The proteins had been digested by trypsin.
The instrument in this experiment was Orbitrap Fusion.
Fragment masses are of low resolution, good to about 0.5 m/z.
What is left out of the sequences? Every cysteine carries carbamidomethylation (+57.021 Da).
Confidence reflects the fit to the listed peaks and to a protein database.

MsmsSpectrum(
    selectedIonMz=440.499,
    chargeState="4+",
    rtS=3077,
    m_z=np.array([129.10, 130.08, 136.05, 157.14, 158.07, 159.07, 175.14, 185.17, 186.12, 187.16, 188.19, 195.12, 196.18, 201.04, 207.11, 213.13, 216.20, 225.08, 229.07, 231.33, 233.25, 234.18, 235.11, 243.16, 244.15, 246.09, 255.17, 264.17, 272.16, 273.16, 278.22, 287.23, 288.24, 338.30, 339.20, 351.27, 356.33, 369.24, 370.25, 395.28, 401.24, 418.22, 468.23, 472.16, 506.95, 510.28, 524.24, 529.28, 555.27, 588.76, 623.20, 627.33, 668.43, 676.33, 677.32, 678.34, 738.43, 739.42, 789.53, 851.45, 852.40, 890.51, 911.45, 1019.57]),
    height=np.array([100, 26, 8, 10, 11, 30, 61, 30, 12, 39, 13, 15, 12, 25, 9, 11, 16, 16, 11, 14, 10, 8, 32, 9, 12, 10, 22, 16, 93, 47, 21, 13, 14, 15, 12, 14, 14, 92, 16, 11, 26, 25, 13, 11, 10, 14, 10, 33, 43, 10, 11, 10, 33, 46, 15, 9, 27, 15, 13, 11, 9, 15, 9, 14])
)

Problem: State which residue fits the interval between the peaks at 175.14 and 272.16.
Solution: Observed difference: 97.02. Matching residue: proline (P). Residue mass: 97.05.

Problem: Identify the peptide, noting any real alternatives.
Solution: LGGKIDGVETIFKEPR
Match probability: 99%

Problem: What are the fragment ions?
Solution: {"y1-H2O": 157.14, "y1-NH3": 158.07, "y1": 175.14, "b5++": 235.11, "y2-NH3": 255.17, "y2": 272.16, "b4": 356.33, "y6++": 395.28, "y3": 401.24, "y8++": 510.28, "y4": 529.28, "y5": 676.33, "y5 iso1": 677.32, "y6": 789.53, "b9-H2O": 851.45, "y7": 890.51, "y8": 1019.57}